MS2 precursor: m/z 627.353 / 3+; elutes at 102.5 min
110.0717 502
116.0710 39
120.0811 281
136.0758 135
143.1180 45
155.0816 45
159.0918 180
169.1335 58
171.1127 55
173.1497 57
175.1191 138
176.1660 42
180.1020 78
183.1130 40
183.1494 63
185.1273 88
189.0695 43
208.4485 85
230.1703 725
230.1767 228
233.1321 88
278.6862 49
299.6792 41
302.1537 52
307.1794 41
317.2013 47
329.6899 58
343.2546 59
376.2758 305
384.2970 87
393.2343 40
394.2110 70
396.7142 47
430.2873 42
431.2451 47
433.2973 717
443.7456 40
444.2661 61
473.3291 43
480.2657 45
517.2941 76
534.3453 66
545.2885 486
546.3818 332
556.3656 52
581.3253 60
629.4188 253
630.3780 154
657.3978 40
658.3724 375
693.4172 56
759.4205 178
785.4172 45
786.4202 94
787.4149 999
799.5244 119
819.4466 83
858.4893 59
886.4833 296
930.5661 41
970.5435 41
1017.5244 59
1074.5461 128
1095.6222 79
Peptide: (tmt)-SGGNLEVMGLM(ox)LGK(tmt), probability 0.99
Modifications: a TMT 6/10/11-plex tag on the N-terminus, oxidation on M11 and a TMT 6/10/11-plex tag on K14
Calculated monoisotopic mass: 1879.0313 Da
Intensity explained: 62%
Cleavages seen: 12 of 13
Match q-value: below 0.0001
From protein: COP9 signalosome complex subunit 5 (COPS5, Q92905)
Residues: 71-84
Order not fixed by the main ion series: none
Matched peaks: 376.28 (y1), 433.30 (y2), 546.38 (y3), 693.42 (y4), 317.20 (b1), 431.25 (b3), 545.29 (b4), 658.37 (b5), 787.41 (b6), 886.48 (b7), 1017.52 (b8), 1074.55 (b9), 629.42 (y4-CH4SO), 799.52 (y6-CH4SO), 930.57 (y7-CH4SO), 517.29 (a4), 630.38 (a5), 759.42 (a6), 858.49 (a7), 143.12 (int(GL-CO)), 171.11 (int(GL)), 189.07 (int(MG)), 302.15 (int(MGL)), 230.17 (whole tag)

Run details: Sample source (organism): Homo sapiens. The sample: run type: fraction series; material: cells; fraction: 7. Proteins were subjected to digestion with trypsin. Acquisition: HCD on Q Exactive HF.